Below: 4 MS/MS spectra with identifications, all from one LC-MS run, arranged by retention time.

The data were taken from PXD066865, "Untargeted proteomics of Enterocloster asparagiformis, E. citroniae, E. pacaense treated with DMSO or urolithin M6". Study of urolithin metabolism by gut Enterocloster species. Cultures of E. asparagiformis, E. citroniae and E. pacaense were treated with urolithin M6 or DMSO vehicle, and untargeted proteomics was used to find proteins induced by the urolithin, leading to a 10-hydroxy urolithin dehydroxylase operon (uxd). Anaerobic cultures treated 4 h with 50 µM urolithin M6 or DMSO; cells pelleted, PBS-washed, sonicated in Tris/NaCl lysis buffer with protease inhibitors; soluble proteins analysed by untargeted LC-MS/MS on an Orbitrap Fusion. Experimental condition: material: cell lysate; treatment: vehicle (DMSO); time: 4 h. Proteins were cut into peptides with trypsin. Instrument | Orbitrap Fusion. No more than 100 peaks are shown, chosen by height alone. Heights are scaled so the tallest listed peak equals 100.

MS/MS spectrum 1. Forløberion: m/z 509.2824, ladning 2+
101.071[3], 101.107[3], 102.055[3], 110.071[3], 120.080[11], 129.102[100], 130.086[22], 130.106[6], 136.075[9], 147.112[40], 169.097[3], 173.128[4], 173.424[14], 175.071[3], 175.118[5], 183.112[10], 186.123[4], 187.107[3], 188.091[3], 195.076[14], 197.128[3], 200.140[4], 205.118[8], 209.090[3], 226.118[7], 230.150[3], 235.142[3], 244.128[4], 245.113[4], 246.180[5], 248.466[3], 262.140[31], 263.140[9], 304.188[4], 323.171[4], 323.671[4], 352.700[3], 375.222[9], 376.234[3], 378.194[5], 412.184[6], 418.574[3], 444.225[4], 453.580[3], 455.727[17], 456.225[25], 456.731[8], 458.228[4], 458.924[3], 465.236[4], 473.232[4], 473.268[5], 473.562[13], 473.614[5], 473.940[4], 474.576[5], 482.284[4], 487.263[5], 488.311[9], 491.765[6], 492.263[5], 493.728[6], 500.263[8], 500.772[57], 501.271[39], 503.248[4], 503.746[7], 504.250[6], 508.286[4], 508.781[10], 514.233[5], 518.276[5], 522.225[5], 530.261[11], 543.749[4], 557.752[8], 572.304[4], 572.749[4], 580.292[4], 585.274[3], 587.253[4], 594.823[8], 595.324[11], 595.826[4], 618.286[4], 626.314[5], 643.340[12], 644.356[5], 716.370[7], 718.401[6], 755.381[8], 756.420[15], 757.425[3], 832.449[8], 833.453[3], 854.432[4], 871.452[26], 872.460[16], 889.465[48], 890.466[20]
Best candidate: KGNTELLDK
Confidence: firm
Runners-up: nothing close
Mods: none | Theoretical neutral mass: 1016.5502 Da | Explained intensity: 56% | Bonds covered: 7 of 8 | Measured neutral mass: 1016.550 Da
Ions assigned:
101.107 a(1)
102.055 Imm-E
129.102 y(1)-H2O
130.086 y(1)-NH3
130.106 y(1)-H2O isotope
147.112 y(1)
169.097 b(2)-NH3
186.123 b(2)
244.128 y(2)-H2O
245.113 y(2)-NH3
262.140 y(2)
263.140 y(2) isotope
375.222 y(3)
488.311 y(4)
500.772 precursor-NH3++
501.271 precursor-NH3++ isotope
530.261 b(5)
626.314 b(6)-NH3
643.340 b(6)
718.401 y(6)
756.420 b(7)
757.425 b(7) isotope
832.449 y(7)
833.453 y(7) isotope
854.432 b(8)-NH3
871.452 b(8)
872.460 b(8) isotope
889.465 y(8)
890.466 y(8) isotope

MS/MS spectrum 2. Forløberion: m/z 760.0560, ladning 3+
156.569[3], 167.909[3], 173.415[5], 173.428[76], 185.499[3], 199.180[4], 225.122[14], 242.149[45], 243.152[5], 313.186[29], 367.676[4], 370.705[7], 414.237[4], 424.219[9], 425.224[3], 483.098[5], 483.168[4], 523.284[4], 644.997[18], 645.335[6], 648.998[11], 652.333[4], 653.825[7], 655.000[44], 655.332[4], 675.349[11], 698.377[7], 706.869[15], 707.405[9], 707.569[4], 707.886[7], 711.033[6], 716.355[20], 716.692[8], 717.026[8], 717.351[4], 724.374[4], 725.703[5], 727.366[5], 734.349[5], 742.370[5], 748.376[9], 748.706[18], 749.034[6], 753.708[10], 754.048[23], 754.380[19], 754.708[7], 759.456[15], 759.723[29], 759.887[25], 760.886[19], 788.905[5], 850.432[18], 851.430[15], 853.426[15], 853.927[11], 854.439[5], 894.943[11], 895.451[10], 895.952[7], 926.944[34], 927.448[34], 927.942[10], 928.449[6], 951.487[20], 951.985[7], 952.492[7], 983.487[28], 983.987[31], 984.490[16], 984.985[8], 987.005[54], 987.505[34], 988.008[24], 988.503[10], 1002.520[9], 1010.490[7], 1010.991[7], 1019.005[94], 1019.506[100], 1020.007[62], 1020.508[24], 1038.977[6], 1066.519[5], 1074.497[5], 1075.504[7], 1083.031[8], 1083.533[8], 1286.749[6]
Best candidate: IQAIM[Oxidation]ENLRQNTPTEVGGYK
Confidence: firm
Runners-up: nothing close
Mods: oxidation on M5 | Theoretical neutral mass: 2277.1423 Da | Explained intensity: 64% | Bonds covered: 13 of 19 | Organism: [Clostridium] asparagiforme | Measured neutral mass: 2277.146 Da
Ions assigned:
225.122 b(2)-NH3
242.149 b(2)
243.152 b(2) isotope
313.186 b(3)
424.219 y(4)
425.224 y(4) isotope
523.284 y(5)
652.333 y(6)
675.349 y(12)++
754.048 precursor-H2O+++
754.380 precursor-H2O+++ isotope
754.708 precursor-H2O+++ 2nd isotope
788.905 y(14)++
850.432 y(8)
851.430 y(8) isotope
853.426 y(15)++
853.927 y(15)++ isotope
894.943 y(16)-CH4SO++
895.451 y(16)-CH4SO++ isotope
895.952 y(16)-CH4SO++ 2nd isotope
926.944 y(16)++
927.448 y(16)++ isotope
927.942 y(16)++ 2nd isotope
928.449 y(16)++ 3rd isotope
951.487 y(9)
952.492 y(9) isotope
983.487 y(17)++
983.987 y(17)++ isotope
984.490 y(17)++ 2nd isotope
984.985 y(17)++ 3rd isotope
987.005 y(18)-CH4SO++
987.505 y(18)-CH4SO++ isotope
988.008 y(18)-CH4SO++ 2nd isotope
988.503 y(18)-CH4SO++ 3rd isotope
1010.490 y(18)-NH3++
1010.991 y(18)-NH3++ isotope
1019.005 y(18)++
1019.506 y(18)++ isotope
1020.007 y(18)++ 2nd isotope
1020.508 y(18)++ 3rd isotope
1066.519 b(19)++
1083.031 y(19)++
1083.533 y(19)++ isotope

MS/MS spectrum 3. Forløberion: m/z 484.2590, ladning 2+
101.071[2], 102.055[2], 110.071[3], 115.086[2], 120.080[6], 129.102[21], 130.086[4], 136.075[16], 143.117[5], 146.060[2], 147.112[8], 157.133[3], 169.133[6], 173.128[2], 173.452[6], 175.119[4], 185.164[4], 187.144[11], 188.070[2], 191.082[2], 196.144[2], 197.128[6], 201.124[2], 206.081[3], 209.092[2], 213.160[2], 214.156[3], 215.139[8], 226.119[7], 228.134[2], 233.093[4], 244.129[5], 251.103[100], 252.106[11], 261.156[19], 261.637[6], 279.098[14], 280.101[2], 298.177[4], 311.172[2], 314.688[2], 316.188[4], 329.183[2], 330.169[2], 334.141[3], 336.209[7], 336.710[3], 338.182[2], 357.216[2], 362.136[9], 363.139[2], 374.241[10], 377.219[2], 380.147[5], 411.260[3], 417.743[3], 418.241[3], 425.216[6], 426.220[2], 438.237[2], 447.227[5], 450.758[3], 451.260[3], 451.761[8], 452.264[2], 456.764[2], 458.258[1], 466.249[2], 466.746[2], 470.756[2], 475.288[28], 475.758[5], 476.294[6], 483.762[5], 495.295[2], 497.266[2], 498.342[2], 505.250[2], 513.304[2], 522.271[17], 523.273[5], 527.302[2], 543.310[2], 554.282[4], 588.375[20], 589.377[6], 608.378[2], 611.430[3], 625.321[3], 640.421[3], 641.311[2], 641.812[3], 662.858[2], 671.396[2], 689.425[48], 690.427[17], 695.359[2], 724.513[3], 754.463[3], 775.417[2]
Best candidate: DYTITLNK
Confidence: firm
Runners-up: nothing close
Mods: none | Theoretical neutral mass: 966.5022 Da | Explained intensity: 66% | Bonds covered: 6 of 7 | Organism: [Clostridium] asparagiforme | Measured neutral mass: 966.503 Da
Ions assigned:
129.102 y(1)-H2O
130.086 y(1)-NH3
136.075 Imm-Y
147.112 y(1)
187.144 internal TI-CO
197.128 internal TI-H2O
215.139 internal TI
228.134 internal LN
244.129 y(2)-NH3
251.103 a(2)
252.106 a(2) isotope
261.156 y(2)
279.098 b(2)
280.101 b(2) isotope
298.177 internal TIT-H2O
311.172 internal TLN-H2O
316.188 internal TIT
329.183 internal TLN
336.209 y(6)-H2O++
336.710 y(6)-H2O++ isotope
357.216 y(3)-NH3
362.136 b(3)-H2O
363.139 b(3)-H2O isotope
374.241 y(3)
380.147 b(3)
417.743 y(7)-H2O++
458.258 y(4)-NH3
475.288 y(4)
476.294 y(4) isotope
588.375 y(5)
589.377 y(5) isotope
689.425 y(6)
690.427 y(6) isotope

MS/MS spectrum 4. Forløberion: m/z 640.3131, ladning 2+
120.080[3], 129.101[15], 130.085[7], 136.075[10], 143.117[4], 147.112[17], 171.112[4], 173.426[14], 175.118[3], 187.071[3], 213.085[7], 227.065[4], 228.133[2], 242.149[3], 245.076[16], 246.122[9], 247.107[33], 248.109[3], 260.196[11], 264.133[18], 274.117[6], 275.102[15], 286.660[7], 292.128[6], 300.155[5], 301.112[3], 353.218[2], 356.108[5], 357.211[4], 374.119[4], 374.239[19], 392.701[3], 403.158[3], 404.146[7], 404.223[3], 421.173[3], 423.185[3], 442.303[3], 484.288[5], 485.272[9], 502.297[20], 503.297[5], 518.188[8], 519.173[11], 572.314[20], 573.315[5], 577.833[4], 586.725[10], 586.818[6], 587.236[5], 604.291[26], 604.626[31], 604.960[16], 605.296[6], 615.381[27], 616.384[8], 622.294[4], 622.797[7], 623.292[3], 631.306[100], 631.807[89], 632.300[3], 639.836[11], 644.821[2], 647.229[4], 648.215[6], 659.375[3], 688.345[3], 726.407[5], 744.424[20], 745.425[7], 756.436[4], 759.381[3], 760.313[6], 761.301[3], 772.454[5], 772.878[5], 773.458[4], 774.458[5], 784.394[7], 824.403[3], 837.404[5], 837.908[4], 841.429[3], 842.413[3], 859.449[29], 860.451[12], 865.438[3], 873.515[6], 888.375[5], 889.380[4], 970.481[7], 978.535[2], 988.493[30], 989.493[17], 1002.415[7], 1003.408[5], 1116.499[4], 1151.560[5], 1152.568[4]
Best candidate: QYEDELQNLK
Confidence: firm
Runners-up: nothing close
Mods: none | Theoretical neutral mass: 1278.6092 Da | Explained intensity: 64% | Bonds covered: 9 of 9 | Measured neutral mass: 1278.612 Da
Ions assigned:
129.101 y(1)-H2O
130.085 y(1)-NH3
136.075 Imm-Y
147.112 y(1)
227.065 internal ED-H2O
228.133 internal NL
242.149 internal LQ
245.076 internal ED
260.196 y(2)
264.133 a(2)
274.117 b(2)-H2O
275.102 b(2)-NH3
292.128 b(2)
356.108 internal EDE-H2O
357.211 y(3)-NH3
374.119 internal EDE
374.239 y(3)
403.158 b(3)-H2O
404.146 b(3)-NH3
421.173 b(3)
484.288 y(4)-H2O
485.272 y(4)-NH3
502.297 y(4)
503.297 y(4) isotope
518.188 b(4)-H2O
519.173 b(4)-NH3
615.381 y(5)
616.384 y(5) isotope
631.306 precursor-H2O++
631.807 precursor-H2O++ isotope
647.229 b(5)-H2O
648.215 b(5)-NH3
726.407 y(6)-H2O
744.424 y(6)
745.425 y(6) isotope
760.313 b(6)-H2O
761.301 b(6)-NH3
859.449 y(7)
860.451 y(7) isotope
888.375 b(7)-H2O
889.380 b(7)-H2O isotope
970.481 y(8)-H2O
988.493 y(8)
989.493 y(8) isotope
1002.415 b(8)-H2O
1151.560 y(9)
1152.568 y(9) isotope